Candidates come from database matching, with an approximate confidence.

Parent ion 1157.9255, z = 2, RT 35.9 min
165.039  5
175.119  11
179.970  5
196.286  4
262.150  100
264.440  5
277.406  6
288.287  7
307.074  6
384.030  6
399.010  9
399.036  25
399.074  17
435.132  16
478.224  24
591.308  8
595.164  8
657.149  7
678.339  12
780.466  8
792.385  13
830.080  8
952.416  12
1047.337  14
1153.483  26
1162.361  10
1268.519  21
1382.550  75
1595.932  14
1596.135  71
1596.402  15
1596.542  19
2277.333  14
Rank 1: C(pyrocam)YQC(cam)NSHNDNSC(cam)NSITDSR [favoured]
Annotated peaks: 175.119 (y1), 262.150 (y2), 307.074 (b2), 435.132 (b3), 478.224 (y4), 591.308 (y5), 595.164 (b4), 678.339 (y6), 792.385 (y7), 952.416 (y8), 1047.337 (b8), 1153.483 (y10), 1162.361 (b9), 1268.519 (y11), 1382.550 (y12)

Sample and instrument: The sample material stems from Schistosoma mansoni. The sample: material: esophageal fragment of adult worm; time: adult, 45 days after mouse infection. The protease here was trypsin. The instrument used was Q Exactive HF.